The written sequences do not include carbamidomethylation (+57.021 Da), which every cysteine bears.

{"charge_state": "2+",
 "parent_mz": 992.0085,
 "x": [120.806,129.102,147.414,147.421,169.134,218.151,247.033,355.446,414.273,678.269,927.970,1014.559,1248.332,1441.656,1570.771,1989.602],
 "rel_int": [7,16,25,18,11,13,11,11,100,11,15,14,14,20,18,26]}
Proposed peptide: KN(+0.98)GDFDKYTEELKPVAK [80%]
Matched peaks: 129.102 [y1-H2O], 218.151 [y2], 414.273 [y4], 678.269 [b6], 927.970 [y16²⁺], 1441.656 [b12]

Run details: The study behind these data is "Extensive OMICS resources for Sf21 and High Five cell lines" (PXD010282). Species in the dataset: Spodoptera frugiperda and Trichoplusia ni. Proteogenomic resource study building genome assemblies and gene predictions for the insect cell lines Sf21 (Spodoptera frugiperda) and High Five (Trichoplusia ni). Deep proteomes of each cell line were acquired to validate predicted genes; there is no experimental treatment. Conditions of this sample: strain: High Five; material: cells; extract: tryptic peptides, high pH reversed-phase prefractionated; method: MaxQuant Andromeda peak list, HCD FTMS. Enzyme used for proteolysis: trypsin. Where isotope peaks gave a fragment's charge, it was converted to its singly charged m/z.